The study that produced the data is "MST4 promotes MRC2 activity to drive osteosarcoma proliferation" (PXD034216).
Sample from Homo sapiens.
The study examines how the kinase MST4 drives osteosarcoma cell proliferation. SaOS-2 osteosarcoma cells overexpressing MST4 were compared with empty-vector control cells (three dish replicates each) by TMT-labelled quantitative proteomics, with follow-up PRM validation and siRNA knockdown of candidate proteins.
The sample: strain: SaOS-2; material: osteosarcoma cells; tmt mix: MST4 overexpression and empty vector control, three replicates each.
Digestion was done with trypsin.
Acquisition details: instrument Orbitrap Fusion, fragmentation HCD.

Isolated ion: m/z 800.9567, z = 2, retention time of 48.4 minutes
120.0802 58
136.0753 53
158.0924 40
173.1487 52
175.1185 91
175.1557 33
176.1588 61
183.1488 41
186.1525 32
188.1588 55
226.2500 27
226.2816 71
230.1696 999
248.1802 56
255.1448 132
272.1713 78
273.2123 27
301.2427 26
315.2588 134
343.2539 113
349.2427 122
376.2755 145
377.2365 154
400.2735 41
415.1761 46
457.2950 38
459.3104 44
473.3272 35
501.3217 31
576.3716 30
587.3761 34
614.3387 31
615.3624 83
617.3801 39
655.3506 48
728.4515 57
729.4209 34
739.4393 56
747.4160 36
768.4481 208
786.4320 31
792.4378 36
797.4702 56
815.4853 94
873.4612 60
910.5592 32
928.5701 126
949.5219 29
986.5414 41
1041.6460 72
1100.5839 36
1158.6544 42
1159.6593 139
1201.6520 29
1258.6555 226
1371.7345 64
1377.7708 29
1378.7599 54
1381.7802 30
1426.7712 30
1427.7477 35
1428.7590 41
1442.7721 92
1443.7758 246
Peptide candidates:
* (tmt)-IGTNLSLIQC(cam)PR [0.99]
Precursor mass error: +1.2 ppm
Explained intensity: 53%
Protein's organism: Homo sapiens
Neutral mass: 1599.899 Da
Ions assigned:
120.0802 58 unassigned
136.0753 53 unassigned
158.0924 40 y1-NH3
173.1487 52 unassigned
175.1185 91 y1
175.1557 33 unassigned
176.1588 61 unassigned
183.1488 41 unassigned
186.1525 32 unassigned
188.1588 55 unassigned
226.2500 27 unassigned
226.2816 71 unassigned
230.1696 999 intact tag
248.1802 56 unassigned
255.1448 132 y2-NH3
272.1713 78 y2
273.2123 27 unassigned
301.2427 26 unassigned
315.2588 134 a1
343.2539 113 b1
349.2427 122 unassigned
376.2755 145 unassigned
377.2365 154 unassigned
400.2735 41 b2
415.1761 46 y3-NH3
457.2950 38 unassigned
459.3104 44 unassigned
473.3272 35 a3
501.3217 31 b3
576.3716 30 unassigned
587.3761 34 unassigned
614.3387 31 unassigned
615.3624 83 b4
617.3801 39 unassigned
655.3506 48 unassigned
728.4515 57 b5
729.4209 34 unassigned
739.4393 56 unassigned
747.4160 36 unassigned
768.4481 208 unassigned
786.4320 31 y6
792.4378 36 prec-NH3 2+
797.4702 56 b6-H2O
815.4853 94 b6
873.4612 60 y7
910.5592 32 b7-H2O
928.5701 126 b7
949.5219 29 unassigned
986.5414 41 y8
1041.6460 72 b8
1100.5839 36 y9
1158.6544 42 unassigned
1159.6593 139 unassigned
1201.6520 29 y10
1258.6555 226 y11
1371.7345 64 unassigned
1377.7708 29 unassigned
1378.7599 54 unassigned
1381.7802 30 unassigned
1426.7712 30 b11
1427.7477 35 unassigned
1428.7590 41 unassigned
1442.7721 92 unassigned
1443.7758 246 unassigned